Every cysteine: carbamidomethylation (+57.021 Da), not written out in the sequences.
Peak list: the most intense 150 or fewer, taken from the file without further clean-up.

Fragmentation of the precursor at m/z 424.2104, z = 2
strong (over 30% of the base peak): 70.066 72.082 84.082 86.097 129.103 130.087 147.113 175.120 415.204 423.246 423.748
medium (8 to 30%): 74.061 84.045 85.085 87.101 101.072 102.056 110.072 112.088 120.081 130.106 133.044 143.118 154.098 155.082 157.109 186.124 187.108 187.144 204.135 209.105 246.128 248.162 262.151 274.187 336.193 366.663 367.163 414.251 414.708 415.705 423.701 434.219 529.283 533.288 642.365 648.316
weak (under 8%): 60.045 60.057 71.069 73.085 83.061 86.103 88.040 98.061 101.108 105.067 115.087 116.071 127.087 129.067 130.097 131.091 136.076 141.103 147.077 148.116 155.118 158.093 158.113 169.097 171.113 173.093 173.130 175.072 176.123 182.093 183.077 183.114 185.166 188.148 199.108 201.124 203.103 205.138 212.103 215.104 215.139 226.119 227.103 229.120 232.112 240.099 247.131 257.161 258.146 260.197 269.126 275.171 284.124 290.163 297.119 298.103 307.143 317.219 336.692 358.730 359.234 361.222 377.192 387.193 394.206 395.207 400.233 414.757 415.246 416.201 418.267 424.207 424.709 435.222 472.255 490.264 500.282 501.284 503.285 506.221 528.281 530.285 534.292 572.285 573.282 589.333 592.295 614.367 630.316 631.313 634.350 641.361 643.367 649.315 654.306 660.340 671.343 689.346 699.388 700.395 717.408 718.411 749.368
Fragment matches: 175.120 y1, 274.187 y2, 434.219 y3, 533.288 y4, 648.316 y5, 157.109 y1-H2O, 158.093 y1-NH3, 257.161 y2-NH3, 182.093 b2-H2O, 183.077 b2-NH3, 297.119 b3-H2O, 298.103 b3-NH3, 101.072 a1, 415.204 precursor-H2O++, 424.207 precursor++, 72.082 V immonium, 84.045 Q-NH3 immonium, 88.040 D immonium, 112.088 R-NH3 immonium, 133.044 C(cam) immonium, 73.085 V immonium isotope, 158.113 y1-H2O isotope, 176.123 y1 isotope, 415.705 precursor-H2O++ isotope, 435.222 y3 isotope, 534.292 y4 isotope, 649.315 y5 isotope
Top hit: QADVCVR (99%)
Modifications: only the fixed ones | Molecular formula: C33H58N12O12S | Mass error: +5.3 ppm | Cleavages seen: 5 of 6 | Source protein: Sister chromatid cohesion protein PDS5 homolog A (Pds5a, Q6A026) | Location: 584-590 | Species: Mus musculus | Measured neutral mass: 846.406 Da | Residues whose order the peaks leave open: Q1-A2

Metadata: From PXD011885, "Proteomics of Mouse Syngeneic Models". The biological material was derived from Mus musculus. Sample conditions: strain: EL4; tumor type: T cell lymphoma; extract: membrane-enriched fraction. For digestion, trypsin was used. Instrument used: Q Exactive. Fragmentation used: HCD.